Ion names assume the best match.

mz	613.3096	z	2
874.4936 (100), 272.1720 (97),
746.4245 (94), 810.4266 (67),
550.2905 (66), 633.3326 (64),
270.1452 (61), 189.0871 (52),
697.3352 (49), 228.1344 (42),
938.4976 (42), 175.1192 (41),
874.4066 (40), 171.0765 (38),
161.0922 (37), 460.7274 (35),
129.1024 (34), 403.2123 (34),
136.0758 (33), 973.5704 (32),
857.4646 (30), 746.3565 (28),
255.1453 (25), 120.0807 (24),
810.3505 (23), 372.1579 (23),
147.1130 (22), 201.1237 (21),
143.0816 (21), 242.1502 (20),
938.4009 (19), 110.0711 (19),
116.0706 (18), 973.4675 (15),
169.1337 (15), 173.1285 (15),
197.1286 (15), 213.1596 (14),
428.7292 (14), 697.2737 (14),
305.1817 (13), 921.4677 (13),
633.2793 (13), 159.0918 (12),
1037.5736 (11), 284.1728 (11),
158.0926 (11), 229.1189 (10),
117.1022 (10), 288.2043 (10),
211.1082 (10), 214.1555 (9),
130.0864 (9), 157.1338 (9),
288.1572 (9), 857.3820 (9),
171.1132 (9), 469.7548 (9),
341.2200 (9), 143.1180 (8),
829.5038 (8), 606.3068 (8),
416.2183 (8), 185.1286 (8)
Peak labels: 272.1720 -> y2 | 270.1452 -> b3-H2O | 189.0871 -> b2 | 175.1192 -> y1 | 171.0765 -> b2-H2O | 161.0922 -> a2 | 403.2123 -> y3 | 255.1453 -> y2-NH3 | 120.0807 -> F immonium | 158.0926 -> y1-NH3 | 288.1572 -> b3 | 341.2200 -> int(VQL) | 416.2183 -> b4
Suggested sequence: STVQLM(+15.99)FMPR, probability 0.99
Mods: oxidation on M6 | Chemical formula: C53H88N14O15S2 | Theoretical neutral mass: 1224.5995 Da | Precursor error: +4.2 ppm | Matched intensity: 26% | Cleavages seen: 6 of 9 | Observed mass: 1224.605 Da

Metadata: In terms of species, the sample is from Homo sapiens. The sample: clinical group: histologically normal; time: adult; material: adrenal gland; extract: SDS-PAGE gel protein fractionation; method: gel fractionation, LTQ Orbitrap Elite; fraction: 16. Digestion protease: trypsin. The fragmentation method was HCD.